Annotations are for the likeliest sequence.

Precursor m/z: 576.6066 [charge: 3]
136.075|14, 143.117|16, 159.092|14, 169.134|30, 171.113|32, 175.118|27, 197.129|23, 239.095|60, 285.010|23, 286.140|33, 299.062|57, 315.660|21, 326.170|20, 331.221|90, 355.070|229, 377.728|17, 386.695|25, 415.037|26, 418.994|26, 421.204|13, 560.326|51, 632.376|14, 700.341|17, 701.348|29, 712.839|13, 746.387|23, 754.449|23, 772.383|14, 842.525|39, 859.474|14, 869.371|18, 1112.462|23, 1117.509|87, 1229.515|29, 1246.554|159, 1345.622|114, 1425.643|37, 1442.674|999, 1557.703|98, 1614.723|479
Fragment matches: y(1) +R = 175.118, y(2) +R = 331.221, y(6)²⁺ = 421.204, y(8) +FE = 1117.509, y(9) +E = 1246.554, y(10) +V = 1345.622, y(11) +P = 1442.674, y(12) +D = 1557.703, y(13) +G = 1614.723, b(2) +IG = 171.113, b(3) +D = 286.140, y(11)-NH3 = 1425.643, y(11)-H2O²⁺ = 712.839, a(2) = 143.117, internal PV-CO = 169.134, internal PV = 197.129, internal PVE = 326.170, Imm-Y = 136.075
Proposed peptide: IGDPVEFEMTYDRR (prob. 99%)
Modifications: none | Elemental formula: C75H114N20O25S | Intensity explained: 74% | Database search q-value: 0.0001 | Observed mass: 1726.798 Da

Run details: The study covers Spodoptera frugiperda and Trichoplusia ni. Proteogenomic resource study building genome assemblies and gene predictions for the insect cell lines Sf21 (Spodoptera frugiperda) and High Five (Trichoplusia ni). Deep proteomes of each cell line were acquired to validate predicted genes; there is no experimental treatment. Conditions of this sample: strain: High Five; material: cells; extract: tryptic peptides, high pH reversed-phase prefractionated; method: MaxQuant Andromeda peak list, HCD FTMS. The proteins had been digested by trypsin. Note that fragments of known charge are reported as if singly charged.